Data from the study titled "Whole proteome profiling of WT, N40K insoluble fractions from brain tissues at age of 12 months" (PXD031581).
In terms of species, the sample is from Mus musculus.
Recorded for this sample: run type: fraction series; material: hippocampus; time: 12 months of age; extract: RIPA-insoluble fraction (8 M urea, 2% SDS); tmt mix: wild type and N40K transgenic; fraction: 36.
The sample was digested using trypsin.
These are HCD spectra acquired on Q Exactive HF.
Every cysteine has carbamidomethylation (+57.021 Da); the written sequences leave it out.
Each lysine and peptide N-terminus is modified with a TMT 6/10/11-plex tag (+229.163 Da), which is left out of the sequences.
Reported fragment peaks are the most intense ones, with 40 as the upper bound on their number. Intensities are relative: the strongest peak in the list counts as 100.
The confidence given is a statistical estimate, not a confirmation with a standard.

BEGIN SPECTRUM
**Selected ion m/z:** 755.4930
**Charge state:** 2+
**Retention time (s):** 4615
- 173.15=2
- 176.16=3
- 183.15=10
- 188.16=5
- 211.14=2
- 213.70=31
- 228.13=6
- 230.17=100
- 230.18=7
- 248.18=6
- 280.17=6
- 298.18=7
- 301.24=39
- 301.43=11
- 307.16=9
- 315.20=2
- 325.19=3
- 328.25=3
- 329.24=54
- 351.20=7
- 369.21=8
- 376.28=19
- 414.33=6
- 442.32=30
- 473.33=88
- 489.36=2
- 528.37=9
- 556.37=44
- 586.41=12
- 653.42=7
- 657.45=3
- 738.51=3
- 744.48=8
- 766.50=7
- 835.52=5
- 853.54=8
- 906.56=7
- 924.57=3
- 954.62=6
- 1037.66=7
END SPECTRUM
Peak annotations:
376.28	y1 +K
473.33	y2 +P
586.41	y3 +L
657.45	y4 +A
744.48	y5 +S
954.62	y7 +PI
329.24	b1 +V
442.32	b2 +L
556.37	b3 +N
653.42	b4 +P
766.50	b5 +I
853.54	b6 +S
924.57	b7 +A
1037.66	b8 +L
835.52	b6-H2O
906.56	b7-H2O
301.24	a1
414.33	a2
528.37	a3
738.51	a5
183.15	int. PI-CO
211.14	int. PI
228.13	int. LN
280.17	int. PIS-H2O
298.18	int. PIS
325.19	int. LNP
369.21	int. PISA
230.17	intact tag
Candidates, best first:
1. VLNPISALPK [99%]
Modifications: only the fixed ones | Theoretical neutral mass: 1508.9696 Da | Share of listed intensity explained: 85% | Cleavages seen: 9 of 9 | Taxon: Mus musculus | Measured neutral mass: 1508.971 Da